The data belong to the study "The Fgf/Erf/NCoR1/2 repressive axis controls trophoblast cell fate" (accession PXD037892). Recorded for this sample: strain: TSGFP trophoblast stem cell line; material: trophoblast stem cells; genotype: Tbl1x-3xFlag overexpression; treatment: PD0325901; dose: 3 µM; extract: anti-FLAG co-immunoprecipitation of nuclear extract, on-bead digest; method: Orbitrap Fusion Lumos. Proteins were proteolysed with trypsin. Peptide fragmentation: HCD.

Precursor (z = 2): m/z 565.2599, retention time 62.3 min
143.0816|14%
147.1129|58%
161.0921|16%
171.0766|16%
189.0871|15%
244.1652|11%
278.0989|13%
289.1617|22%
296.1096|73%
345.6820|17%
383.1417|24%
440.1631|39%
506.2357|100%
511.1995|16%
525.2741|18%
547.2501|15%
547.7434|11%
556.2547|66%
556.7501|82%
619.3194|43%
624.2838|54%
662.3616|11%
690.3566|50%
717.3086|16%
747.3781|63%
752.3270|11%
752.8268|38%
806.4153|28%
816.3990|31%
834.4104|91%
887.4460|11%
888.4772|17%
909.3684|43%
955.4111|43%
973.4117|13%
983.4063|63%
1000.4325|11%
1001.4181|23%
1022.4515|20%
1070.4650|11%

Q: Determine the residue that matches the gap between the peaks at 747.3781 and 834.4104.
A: Subtraction gives 87.0323, which matches the residue mass of serine (S) (87.0320).

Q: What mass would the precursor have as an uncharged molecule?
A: 1128.505 Da, calculated as (m/z − 1.00728) × 2.

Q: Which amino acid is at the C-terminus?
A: Lysine, K.

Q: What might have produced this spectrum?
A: RAYDLAGSC(+45.99)K [confident, 99%]

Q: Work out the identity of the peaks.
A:
147.1129  y1+
296.1096  y2+
383.1417  y3+
440.1631  y4+
511.1995  y5+
624.2838  y6+
973.4117  y9+
506.2357  b4+
619.3194  b5+
690.3566  b6+
345.6820  b6++
747.3781  b7+
834.4104  b8+
983.4063  b9+
278.0989  y2-H2O+
816.3990  b8-H2O+
662.3616  a6+
806.4153  a8+
955.4111  a9+
556.2547  parent-H2O++
556.7501  parent-NH3++

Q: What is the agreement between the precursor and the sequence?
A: By calculation the m/z is 565.2601, which means an error of -0.3 ppm.